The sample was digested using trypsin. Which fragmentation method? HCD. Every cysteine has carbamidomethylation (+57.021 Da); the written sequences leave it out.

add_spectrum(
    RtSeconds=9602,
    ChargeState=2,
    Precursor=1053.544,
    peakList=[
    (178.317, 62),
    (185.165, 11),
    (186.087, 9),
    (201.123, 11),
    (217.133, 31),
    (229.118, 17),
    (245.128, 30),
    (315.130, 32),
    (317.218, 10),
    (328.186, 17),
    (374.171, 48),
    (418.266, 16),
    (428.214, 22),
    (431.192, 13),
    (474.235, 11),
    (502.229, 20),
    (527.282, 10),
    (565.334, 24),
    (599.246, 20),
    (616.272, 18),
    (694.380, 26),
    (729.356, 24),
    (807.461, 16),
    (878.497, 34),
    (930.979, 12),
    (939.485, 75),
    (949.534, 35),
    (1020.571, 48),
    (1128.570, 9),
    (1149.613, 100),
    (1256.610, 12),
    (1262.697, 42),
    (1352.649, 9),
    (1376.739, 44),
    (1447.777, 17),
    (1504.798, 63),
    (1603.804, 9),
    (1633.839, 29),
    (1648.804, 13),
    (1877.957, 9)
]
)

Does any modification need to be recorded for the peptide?
Modifications to report: none.

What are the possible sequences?
- VEPFEGANIEAAALEFTGIK, probability 0.99

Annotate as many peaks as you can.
{"int(AN)": 186.087, "a2": 201.123, "int(PF-28)": 217.133, "b2": 229.118, "int(PF)": 245.128, "y3": 317.218, "int(EPF)": 374.171, "y4": 418.266, "int(ANIE)": 428.214, "int(PFEG)": 431.192, "int(PFEGA)": 502.229, "y5": 565.334, "int(PFEGAN)": 616.272, "y6": 694.380, "y7": 807.461, "y8": 878.497, "y18-17^2": 930.979, "y18^2": 939.485, "y9": 949.534, "y10": 1020.571, "y11": 1149.613, "y12": 1262.697, "y13": 1376.739, "y14": 1447.777, "y15": 1504.798, "y16": 1633.839, "y18": 1877.957}

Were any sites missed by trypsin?
None present.

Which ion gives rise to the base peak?
The ion observed at m/z 1149.613 is y11. It represents the last 11 residues (EAAALEFTGIK), charge 1+.

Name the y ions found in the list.
y3, y4, y5, y6, y7, y8, y9, y10, y11, y12, y13, y14, y15, y16 and y18.